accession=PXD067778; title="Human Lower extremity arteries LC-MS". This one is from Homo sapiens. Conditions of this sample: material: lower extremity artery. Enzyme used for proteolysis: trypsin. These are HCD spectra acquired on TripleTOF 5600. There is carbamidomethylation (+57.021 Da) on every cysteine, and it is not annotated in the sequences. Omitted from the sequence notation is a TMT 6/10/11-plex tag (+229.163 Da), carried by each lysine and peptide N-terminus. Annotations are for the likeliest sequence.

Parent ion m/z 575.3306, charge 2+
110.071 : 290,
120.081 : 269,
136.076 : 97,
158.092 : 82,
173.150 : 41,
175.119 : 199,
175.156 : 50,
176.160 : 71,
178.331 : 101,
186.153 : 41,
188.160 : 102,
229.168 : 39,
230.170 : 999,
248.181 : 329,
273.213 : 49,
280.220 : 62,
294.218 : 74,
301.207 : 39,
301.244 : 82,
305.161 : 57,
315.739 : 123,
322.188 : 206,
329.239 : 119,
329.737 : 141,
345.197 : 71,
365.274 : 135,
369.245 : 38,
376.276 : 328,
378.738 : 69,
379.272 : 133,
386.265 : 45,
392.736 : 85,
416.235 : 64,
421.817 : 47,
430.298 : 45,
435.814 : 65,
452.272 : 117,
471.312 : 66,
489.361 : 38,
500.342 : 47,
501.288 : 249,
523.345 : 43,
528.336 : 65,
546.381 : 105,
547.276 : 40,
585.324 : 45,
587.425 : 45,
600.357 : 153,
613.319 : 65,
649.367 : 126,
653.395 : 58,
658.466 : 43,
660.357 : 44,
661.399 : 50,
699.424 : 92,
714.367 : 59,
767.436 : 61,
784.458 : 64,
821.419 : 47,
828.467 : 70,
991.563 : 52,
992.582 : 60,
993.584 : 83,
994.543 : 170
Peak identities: y1 +R (175.119) | y2 +F (322.188) | y5 +VVE (649.367) | y7 +GD (821.419) | b1 +V (329.239) | b2 +G (386.265) | b3 +D (501.288) | b4 +V (600.357) | b5 +V (699.424) | b6 +E (828.467) | y1-NH3 (158.092) | y2-NH3 (305.161) | a1 (301.244) | immonium F (120.081) | cleaved tag (230.170)
Candidate: VGDVVEFR - probable, 90%
PTMs: only the fixed ones
Elemental formula: C49[13C]4H85N12[15N]O15
Mass error: +6.4 ppm
Share of listed intensity explained: 40%
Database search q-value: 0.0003
Neutral mass: 1148.647 Da